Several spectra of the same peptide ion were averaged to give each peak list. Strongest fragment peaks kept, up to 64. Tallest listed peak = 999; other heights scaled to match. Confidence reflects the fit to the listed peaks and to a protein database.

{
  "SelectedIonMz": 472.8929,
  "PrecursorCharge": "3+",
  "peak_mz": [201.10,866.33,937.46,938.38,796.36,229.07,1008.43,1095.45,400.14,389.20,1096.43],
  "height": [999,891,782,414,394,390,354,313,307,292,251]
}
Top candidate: SAYSAAAEEFKDK [90%]
Formula: C62H93N15O23
Theoretical neutral mass: 1415.6569 Da
Matched intensity: 61%
Cleavages seen: 4 of 12
Fragment annotation: y6-H2O²⁺ = 389.20, y7 = 866.33, y8 = 937.46, y8 M+1 = 938.38, y9 = 1008.43, y10 = 1095.45, y10 M+1 = 1096.43

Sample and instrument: Material from Zea mays was analysed. Fragmentation method: HCD. Fragments were measured at unit resolution, so match them within 0.5 m/z.